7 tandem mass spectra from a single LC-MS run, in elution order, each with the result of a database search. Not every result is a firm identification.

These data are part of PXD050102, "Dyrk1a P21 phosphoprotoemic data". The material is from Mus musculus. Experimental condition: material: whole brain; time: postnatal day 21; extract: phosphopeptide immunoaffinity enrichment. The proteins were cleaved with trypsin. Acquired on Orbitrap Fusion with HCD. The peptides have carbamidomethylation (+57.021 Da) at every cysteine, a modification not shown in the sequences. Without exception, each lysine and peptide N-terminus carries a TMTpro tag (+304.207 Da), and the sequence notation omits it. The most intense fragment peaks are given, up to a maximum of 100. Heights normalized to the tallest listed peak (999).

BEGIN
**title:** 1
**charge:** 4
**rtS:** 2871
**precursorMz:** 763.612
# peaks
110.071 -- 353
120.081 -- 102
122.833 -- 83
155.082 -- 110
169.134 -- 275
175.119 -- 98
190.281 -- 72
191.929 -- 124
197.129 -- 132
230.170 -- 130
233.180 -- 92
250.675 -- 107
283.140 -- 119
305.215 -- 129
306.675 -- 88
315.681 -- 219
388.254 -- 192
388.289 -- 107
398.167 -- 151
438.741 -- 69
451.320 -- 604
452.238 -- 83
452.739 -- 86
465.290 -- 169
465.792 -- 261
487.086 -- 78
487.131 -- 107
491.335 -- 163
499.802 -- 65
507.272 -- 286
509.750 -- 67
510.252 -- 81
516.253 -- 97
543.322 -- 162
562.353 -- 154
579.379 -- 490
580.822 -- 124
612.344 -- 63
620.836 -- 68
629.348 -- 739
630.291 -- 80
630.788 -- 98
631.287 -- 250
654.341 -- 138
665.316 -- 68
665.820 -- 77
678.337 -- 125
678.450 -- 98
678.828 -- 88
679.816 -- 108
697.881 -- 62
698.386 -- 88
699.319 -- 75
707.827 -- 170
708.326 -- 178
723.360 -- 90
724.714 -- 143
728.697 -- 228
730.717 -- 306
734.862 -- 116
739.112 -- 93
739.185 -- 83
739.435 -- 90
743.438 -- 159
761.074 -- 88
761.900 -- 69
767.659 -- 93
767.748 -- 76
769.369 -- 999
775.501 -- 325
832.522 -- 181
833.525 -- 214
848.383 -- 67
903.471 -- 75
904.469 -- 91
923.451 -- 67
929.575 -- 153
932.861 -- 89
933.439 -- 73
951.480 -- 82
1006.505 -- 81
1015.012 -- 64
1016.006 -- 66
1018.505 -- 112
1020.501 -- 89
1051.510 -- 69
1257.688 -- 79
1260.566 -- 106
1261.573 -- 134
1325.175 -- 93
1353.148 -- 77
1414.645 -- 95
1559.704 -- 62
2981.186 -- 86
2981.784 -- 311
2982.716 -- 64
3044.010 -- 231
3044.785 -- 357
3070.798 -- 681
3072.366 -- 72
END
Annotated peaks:
175.119 → y1+ +R
678.337 → y9++
507.272 → b2+ +SD
654.341 → b3+ +F
769.369 → b4+ +D
923.451 → b6+ +PG
1051.510 → b7+ +Q
848.383 → b12++
516.253 → y5-H3PO4+
580.822 → y8-H3PO4++
1257.688 → y9-H3PO4+
629.348 → y9-H3PO4++
697.881 → y10-H3PO4++
761.900 → y11-H3PO4++
951.480 → y14-H3PO4++
283.140 → int(PGQ)
398.167 → int(DPGQ)
110.071 → imm. H
120.081 → imm. F
305.215 → cleaved tag
698.386 → y10-H3PO4++ M+1
ID: SDFDPGQDTYQHPPKDSS[Phospho]GQR at M+1 [0.50] or SDFDPGQDTYQHPPKDS[Phospho]SGQR at M+1 [0.45]
The fragments leave the site open.

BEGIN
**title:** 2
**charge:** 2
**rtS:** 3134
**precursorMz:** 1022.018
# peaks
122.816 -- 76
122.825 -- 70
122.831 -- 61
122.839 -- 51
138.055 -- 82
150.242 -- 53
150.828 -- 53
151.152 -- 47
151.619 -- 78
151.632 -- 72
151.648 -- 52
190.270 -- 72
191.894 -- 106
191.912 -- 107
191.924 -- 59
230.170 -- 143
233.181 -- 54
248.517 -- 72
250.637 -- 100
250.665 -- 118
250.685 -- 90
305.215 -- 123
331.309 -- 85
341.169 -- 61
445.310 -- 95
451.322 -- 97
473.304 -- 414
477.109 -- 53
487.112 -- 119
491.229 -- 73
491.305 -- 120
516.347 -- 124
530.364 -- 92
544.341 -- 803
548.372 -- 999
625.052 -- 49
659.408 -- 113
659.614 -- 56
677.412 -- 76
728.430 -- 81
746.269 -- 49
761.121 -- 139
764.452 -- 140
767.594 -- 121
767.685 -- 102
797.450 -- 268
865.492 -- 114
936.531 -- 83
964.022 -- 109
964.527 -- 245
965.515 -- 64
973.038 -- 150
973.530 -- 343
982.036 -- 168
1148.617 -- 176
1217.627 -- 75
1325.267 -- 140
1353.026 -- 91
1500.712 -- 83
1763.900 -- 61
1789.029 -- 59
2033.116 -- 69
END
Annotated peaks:
451.322 → y1+ +K
548.372 → y2+ +P
677.412 → y3+ +E
764.452 → y4+ +S
865.492 → y5+ +T
936.531 → y6+ +A
1148.617 → y8+ +PD
473.304 → b2+ +PA
544.341 → b3+ +A
728.430 → b5+ +PS
530.364 → y2-H2O+
659.408 → y3-H2O+
1217.627 → y9-H3PO4+
797.450 → b6-H3PO4+
445.310 → a2+
516.347 → a3+
973.038 → precursor-H3PO4++
305.215 → cleaved tag
ID: PAAPSS[Phospho]PDATSEPK [0.98]

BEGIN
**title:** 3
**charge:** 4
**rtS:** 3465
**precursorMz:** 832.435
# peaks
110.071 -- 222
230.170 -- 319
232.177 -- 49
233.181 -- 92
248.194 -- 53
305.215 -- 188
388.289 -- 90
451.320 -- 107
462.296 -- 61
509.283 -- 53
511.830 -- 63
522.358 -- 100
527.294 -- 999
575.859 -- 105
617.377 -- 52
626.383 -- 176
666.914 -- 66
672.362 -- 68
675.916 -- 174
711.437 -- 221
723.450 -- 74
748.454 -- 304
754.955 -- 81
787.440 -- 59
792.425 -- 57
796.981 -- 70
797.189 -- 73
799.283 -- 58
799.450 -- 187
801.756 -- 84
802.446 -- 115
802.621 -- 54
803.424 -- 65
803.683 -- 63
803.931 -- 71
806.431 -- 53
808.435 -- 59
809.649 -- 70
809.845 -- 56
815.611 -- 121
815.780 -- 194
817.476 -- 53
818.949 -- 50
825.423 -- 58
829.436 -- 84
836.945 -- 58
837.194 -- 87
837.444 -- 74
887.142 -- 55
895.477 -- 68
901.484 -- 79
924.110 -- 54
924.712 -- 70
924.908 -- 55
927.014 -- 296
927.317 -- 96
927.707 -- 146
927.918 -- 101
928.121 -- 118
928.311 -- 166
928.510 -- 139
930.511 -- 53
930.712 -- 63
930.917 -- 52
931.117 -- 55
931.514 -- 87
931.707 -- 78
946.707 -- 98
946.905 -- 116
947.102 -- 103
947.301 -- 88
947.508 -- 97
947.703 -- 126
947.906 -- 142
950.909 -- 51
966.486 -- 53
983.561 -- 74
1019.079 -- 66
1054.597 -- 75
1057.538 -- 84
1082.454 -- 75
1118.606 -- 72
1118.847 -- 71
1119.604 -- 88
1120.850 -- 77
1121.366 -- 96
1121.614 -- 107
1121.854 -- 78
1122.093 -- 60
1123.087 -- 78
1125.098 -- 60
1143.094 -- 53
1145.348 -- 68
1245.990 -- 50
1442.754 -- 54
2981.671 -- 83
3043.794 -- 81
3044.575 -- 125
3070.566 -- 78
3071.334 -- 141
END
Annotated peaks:
527.294 → y5+
1082.454 → y10+
462.296 → b3++ +KGE
511.830 → b4++ +V
575.859 → b5++ +Q
626.383 → b6++ +T
675.916 → b7++ +V
711.437 → b8++ +A
754.955 → b9++ +S
927.014 → b12++ +TQD
983.561 → b13++ +L
1019.079 → b14++ +A
1054.597 → b15++ +A
806.431 → b18+++ +HN[Deamidated]G
966.486 → b22+++
509.283 → y5-H2O+
617.377 → b6-H2O++
666.914 → b7-H2O++
110.071 → imm. H
305.215 → cleaved tag
ID: KGEVQTVASTQDLAAHN[Deamidated]GT[Phospho]TTPPGTR [0.45] or KGEVQTVASTQDLAAHNGTTT[Phospho]PPGTR at M+1 [0.30] or KGEVQTVASTQDLAAHNGT[Phospho]TTPPGTR at M+1 [0.10] or KGEVQTVASTQDLAAHNGTT[Phospho]TPPGTR at M+1 [0.05]

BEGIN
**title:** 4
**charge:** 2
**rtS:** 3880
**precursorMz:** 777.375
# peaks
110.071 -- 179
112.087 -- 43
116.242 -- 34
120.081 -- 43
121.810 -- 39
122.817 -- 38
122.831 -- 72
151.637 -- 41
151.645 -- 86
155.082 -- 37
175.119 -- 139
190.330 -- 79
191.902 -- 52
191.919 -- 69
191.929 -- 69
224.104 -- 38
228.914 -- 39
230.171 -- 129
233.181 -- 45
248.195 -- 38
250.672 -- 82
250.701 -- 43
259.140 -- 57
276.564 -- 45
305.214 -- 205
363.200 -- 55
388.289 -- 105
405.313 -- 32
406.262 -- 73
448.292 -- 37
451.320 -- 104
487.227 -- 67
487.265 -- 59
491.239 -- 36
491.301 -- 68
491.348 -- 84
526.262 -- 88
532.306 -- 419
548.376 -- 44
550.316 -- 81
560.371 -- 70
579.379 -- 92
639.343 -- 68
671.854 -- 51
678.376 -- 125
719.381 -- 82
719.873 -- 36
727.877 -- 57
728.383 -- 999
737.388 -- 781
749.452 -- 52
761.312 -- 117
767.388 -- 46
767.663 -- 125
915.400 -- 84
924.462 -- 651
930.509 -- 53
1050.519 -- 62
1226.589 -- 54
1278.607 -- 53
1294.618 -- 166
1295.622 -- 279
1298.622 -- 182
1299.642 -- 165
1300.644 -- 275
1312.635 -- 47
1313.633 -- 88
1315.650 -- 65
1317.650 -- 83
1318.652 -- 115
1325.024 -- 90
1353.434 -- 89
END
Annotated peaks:
175.119 → y1+ +R
363.200 → y3+ +ST
526.262 → y4+ +Y
639.343 → y5+ +I
924.462 → y8+ +PGM
406.262 → b1+ +T
915.400 → b6+
259.140 → y2-NH3+
532.306 → b3-H3PO4+
930.509 → b7-H3PO4+
728.383 → precursor-H3PO4++
112.087 → imm. R-NH3
305.214 → cleaved tag
ID: TGS[Phospho]PGMIYSTR [0.99]

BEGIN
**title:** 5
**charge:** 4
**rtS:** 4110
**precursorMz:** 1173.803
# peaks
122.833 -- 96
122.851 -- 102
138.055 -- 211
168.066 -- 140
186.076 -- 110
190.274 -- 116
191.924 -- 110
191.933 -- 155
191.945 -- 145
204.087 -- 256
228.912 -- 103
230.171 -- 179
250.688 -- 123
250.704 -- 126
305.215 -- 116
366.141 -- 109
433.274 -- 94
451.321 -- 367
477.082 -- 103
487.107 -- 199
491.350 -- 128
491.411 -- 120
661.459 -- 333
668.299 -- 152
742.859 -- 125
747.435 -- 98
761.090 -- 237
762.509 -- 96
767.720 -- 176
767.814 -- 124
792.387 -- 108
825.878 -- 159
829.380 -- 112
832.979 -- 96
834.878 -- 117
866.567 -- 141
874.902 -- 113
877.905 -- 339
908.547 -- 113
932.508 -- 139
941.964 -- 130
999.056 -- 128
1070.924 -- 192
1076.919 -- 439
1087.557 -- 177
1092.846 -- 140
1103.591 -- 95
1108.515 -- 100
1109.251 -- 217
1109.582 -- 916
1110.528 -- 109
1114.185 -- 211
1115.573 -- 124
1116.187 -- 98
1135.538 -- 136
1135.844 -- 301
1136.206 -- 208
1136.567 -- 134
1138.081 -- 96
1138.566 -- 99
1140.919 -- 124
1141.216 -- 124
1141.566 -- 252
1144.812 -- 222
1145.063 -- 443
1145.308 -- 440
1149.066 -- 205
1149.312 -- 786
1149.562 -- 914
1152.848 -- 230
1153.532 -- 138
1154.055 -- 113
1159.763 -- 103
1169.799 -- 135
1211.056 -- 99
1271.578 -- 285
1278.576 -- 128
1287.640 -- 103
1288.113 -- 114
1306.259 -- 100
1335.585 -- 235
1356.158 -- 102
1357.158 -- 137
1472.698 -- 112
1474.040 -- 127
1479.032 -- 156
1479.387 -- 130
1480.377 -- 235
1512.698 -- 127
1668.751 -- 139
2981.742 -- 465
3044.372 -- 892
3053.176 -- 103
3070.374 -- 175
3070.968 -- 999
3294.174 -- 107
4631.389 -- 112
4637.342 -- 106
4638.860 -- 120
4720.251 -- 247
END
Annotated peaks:
451.321 → y1+ +K
661.459 → y3+ +PI
762.509 → y4+ +T
1087.557 → y15++
1145.063 → y16++ +D
433.274 → b1+ +Q
747.435 → b4+ +LSN
932.508 → b6+ +AN
941.964 → b15++
1136.567 → y16-NH3++
1287.640 → y19-H3PO4++
1356.158 → y20-H3PO4++
1149.066 → precursor-H3PO4++++
305.215 → cleaved tag
1149.312 → precursor-H3PO4++++ M+1
1149.562 → precursor-H3PO4++++ M+2
ID: QLSNANIGQSPHTDDHS[Phospho]DTDHEEDRDNQQFLTPIK at M+1 [0.40] or QLSNANIGQSPHTDDHSDT[Phospho]DHEEDRDNQQFLTPIK at M+1 [0.25] or QLSNANIGQSPHTDDHSDTDHEEDRDNQQFLT[Phospho]PIK at M+1 [0.05]
The fragments leave the site open.

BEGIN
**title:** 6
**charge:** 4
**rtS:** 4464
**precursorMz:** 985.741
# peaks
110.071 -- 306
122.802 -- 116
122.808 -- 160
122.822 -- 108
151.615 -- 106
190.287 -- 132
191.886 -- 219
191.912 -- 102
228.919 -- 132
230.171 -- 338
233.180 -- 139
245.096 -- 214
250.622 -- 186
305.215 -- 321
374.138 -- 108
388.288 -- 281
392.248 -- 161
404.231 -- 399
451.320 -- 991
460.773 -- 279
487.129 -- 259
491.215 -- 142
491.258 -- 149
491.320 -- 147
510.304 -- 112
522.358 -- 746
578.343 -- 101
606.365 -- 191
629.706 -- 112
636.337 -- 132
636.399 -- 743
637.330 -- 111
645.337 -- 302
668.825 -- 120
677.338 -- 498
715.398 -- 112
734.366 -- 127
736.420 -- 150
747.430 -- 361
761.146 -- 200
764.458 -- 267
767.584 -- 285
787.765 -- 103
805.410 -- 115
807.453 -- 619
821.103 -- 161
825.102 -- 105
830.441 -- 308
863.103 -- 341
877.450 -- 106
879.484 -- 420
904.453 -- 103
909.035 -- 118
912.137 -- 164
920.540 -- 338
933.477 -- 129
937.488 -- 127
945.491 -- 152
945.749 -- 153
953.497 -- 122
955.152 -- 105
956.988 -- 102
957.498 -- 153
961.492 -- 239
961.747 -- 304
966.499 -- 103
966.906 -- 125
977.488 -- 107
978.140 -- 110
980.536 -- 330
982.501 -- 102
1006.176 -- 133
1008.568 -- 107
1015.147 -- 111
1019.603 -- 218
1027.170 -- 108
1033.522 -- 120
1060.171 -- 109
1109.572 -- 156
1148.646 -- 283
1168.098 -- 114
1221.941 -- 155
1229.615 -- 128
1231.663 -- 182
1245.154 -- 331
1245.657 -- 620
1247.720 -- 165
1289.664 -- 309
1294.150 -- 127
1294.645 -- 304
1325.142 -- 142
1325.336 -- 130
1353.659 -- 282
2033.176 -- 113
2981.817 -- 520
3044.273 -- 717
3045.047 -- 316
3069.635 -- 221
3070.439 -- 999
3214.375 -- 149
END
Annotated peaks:
451.320 → y1+ +K
522.358 → y2+ +A
636.399 → y3+ +N
764.458 → y4+ +Q
879.484 → y5+ +D
980.536 → y6+ +T
1109.572 → y7+ +E
1353.659 → y9+ +PM[Oxidation]
677.338 → y9++
392.248 → b1+ +S
491.320 → b2+ +V
578.343 → b3+ +S
736.420 → b5+ +SA
807.453 → b6+ +A
920.540 → b7+ +L
1019.603 → b8+ +V
1148.646 → b9+ +E
1247.720 → b10+ +V
909.035 → b12++ +HK
606.365 → b12+++
2033.176 → b14+ +SE
1229.615 → b17++ +ES[Phospho]E
1294.150 → b18++ +E
863.103 → b18+++
747.430 → y4-NH3+
1289.664 → y9-CH4SO+
645.337 → y9-CH4SO++
668.825 → y9-NH3++
1008.568 → b14-NH3++
1245.154 → b18-H3PO4++
374.138 → int(EPM[Oxidation])
110.071 → imm. H
305.215 → cleaved tag
1245.657 → b18-H3PO4++ M+1
1294.645 → b18++ M+1
ID: SVSSAALVEVHKSEES[Phospho]EEPM[Oxidation]ETDQNAK [0.55] or SVSSAALVEVHKS[Phospho]EESEEPM[Oxidation]ETDQNAK [0.45]
The fragments leave the site open.

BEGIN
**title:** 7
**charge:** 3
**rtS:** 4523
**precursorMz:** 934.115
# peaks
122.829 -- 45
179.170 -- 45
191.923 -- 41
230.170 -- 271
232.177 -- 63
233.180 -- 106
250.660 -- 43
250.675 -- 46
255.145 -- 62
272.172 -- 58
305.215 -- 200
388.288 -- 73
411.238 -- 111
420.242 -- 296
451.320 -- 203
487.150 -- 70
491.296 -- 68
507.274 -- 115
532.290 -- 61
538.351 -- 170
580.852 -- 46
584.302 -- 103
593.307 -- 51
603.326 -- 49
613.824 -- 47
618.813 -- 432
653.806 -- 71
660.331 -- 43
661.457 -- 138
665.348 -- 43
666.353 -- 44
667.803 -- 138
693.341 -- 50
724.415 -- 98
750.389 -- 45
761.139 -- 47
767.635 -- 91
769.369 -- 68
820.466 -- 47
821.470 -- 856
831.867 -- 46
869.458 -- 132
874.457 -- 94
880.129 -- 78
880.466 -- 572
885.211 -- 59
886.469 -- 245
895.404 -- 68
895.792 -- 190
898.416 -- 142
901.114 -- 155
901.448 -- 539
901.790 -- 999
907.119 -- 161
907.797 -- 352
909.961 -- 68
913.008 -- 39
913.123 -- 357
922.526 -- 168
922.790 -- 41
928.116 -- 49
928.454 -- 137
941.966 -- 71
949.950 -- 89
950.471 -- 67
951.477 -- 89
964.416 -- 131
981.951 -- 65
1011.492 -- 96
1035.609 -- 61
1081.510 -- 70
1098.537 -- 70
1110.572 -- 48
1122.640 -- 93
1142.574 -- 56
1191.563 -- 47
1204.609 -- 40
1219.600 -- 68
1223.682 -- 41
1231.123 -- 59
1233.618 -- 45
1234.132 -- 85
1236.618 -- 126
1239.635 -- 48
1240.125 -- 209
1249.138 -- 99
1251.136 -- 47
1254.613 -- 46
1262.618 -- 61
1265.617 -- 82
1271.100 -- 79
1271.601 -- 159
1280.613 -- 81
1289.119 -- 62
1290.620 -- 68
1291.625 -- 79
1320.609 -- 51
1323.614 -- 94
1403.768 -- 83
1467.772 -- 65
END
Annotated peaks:
272.172 → y2+ +PR
532.290 → y4+ +PY
603.326 → y5+ +A
750.389 → y6+ +F
950.471 → y8+ +AE
869.458 → y12++
507.274 → b2+ +SD
693.341 → b4+ +GE
895.404 → b6+ +SD
255.145 → y2-NH3+
964.416 → b7-H3PO4+
665.348 → a4+
901.114 → precursor-H3PO4+++
305.215 → cleaved tag
666.353 → a4+ M+1
901.448 → precursor-H3PO4+++ M+1
901.790 → precursor-H3PO4+++ M+2
951.477 → y8+ M+1
ID: SDGESDS[Phospho]PEKEAEFAPYPR at M+1 [0.75] or SDGES[Phospho]DSPEKEAEFAPYPR at M+1 [0.05]
The fragments leave the site open.